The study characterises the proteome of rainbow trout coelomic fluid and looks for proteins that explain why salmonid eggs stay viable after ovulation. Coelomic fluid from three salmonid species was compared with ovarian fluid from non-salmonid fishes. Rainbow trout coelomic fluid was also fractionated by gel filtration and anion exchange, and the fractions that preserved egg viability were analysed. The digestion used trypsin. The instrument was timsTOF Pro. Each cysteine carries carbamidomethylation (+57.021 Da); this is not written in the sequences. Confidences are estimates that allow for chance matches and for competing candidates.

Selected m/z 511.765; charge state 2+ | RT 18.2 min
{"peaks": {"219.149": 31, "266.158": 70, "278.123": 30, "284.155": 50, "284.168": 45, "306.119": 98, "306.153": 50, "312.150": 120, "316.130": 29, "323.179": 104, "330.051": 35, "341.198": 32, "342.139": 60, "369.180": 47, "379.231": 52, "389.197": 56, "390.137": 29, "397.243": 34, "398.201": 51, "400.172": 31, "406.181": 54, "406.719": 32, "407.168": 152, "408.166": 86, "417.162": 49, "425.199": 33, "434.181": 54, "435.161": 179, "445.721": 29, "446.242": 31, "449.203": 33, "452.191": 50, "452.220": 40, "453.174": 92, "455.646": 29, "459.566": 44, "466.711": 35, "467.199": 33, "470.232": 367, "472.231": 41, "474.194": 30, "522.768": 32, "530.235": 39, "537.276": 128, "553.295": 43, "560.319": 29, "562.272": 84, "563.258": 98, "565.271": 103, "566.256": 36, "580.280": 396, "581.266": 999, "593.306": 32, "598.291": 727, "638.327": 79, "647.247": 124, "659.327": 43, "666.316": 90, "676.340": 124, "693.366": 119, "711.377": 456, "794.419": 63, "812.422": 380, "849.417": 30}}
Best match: [Gln->pyro-Glu]-QVTLQEGHK
How sure: confident
Modifications: cyclisation to pyroglutamate on the N-terminus
Molecular formula: C44H71N13O15
Theoretical neutral mass: 1021.5193 Da
Explained intensity: 60%
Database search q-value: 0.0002
Source protein: Cadherin-1 (LOC113106334, A0A6P6PS88)
Location: 89-97
Interpreted peaks:
266.158	y2-H2O
284.155	a3
284.168	y2
312.150	b3
323.179	y3-H2O
341.198	y3
398.201	y7-NH3^2+
406.719	y7^2+
452.220	y4-H2O
470.232	y4
553.295	b5
580.280	y5-H2O
581.266	y5-NH3
598.291	y5
693.366	y6-H2O
711.377	y6
794.419	y7-H2O
812.422	y7